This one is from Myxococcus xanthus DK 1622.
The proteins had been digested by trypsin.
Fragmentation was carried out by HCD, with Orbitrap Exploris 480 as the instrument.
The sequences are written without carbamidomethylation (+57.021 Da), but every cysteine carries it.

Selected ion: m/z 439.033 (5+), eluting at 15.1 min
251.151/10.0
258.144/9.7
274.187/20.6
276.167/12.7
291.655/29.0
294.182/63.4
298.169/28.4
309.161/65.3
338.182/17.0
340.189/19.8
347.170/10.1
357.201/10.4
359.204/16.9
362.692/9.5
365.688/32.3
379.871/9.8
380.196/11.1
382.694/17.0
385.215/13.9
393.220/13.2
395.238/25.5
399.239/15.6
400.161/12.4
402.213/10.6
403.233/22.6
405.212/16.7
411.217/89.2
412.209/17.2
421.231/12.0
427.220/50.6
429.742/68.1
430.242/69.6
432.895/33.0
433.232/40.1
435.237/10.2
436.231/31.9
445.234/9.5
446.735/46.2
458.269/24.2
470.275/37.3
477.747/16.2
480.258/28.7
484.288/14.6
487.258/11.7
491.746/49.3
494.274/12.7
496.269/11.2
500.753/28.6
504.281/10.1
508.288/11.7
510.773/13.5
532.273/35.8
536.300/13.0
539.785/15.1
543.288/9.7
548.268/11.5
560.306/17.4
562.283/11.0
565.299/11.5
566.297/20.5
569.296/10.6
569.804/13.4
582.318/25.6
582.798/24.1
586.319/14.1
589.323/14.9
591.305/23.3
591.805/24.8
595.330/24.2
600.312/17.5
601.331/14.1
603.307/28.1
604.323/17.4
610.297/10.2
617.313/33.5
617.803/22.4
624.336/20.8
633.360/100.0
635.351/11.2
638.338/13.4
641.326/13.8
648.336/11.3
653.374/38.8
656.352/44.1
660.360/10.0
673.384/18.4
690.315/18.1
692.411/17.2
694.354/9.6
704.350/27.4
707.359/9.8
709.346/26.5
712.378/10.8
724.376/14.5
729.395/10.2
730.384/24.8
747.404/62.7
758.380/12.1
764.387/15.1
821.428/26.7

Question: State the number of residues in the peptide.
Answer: Its length is 21 residues.

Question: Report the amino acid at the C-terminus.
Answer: That is arginine (R).

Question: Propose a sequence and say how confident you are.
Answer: ELAAHHVGGQLSVAPEHVSPR (very high, 99%)

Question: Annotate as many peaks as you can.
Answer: internal-SVA = 258.144, y5^2 = 298.169, y3 = 359.204, y6^2 = 362.692, y7-H2O^2 = 402.213, y7^2 = 411.217, internal-AHHV = 445.234, y8^2 = 446.735, y4 = 458.269, y9-H2O^2 = 487.258, b10-H2O^2 = 491.746, y9^2 = 496.269, b10^2 = 500.753, y10^2 = 539.785, b12-H2O^2 = 591.805, y5 = 595.330, y12^2 = 660.360, y6 = 724.376, y7 = 821.428

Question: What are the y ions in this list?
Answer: y3, y4, y5, y6, y7, y8, y9, y10 and y12.

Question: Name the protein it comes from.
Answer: Radical SAM domain protein (MXAN_5510, Q1D120), residues 458 to 478.

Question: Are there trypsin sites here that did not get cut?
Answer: Missed sites: 0.